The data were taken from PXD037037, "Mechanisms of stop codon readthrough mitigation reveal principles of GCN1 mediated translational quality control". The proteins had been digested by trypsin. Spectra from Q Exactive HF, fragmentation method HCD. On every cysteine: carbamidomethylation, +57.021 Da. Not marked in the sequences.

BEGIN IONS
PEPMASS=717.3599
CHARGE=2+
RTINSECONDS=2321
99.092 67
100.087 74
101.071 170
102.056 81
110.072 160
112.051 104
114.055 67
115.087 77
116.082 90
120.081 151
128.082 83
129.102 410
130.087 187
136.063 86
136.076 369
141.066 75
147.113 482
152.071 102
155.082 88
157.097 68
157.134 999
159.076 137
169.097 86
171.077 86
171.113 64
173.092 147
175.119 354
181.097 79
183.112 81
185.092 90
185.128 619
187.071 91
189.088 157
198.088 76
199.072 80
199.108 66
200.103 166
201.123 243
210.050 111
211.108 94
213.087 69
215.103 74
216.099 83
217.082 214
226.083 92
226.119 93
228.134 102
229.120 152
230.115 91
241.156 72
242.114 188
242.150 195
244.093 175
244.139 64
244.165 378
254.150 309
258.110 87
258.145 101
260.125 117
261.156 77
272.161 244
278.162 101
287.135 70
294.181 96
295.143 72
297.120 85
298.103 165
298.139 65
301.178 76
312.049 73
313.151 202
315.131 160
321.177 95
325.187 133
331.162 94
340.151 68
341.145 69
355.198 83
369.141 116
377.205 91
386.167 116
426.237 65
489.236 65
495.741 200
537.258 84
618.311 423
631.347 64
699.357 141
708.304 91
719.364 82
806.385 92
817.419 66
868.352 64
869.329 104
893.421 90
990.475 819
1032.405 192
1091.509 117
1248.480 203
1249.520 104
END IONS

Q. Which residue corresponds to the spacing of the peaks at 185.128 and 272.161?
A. Taking the difference yields 87.033, in agreement with serine (S), residue mass 87.032.

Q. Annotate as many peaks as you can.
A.
157.134 → a2
990.475 → y10
185.128 → b2
147.113 → y1
618.311 → y6
129.102 → y1-H2O
244.165 → a3
254.150 → b3-H2O
272.161 → b3
495.741 → y10²⁺
242.114 → SAT-H2O internal
130.087 → y1-NH3
325.187 → b4-H2O
260.125 → SAT internal
321.177 → y3
806.385 → y8
893.421 → y9
537.258 → y11-H2O²⁺
719.364 → y7
102.056 → imm E
298.139 → PAE internal
426.237 → b5-H2O

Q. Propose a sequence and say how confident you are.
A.
1. ALSATPSSTPAESSK, probability 0.99

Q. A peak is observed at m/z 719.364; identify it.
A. Peak at m/z 719.364, assigned y7: the last 7 residues (TPAESSK), charge 1+.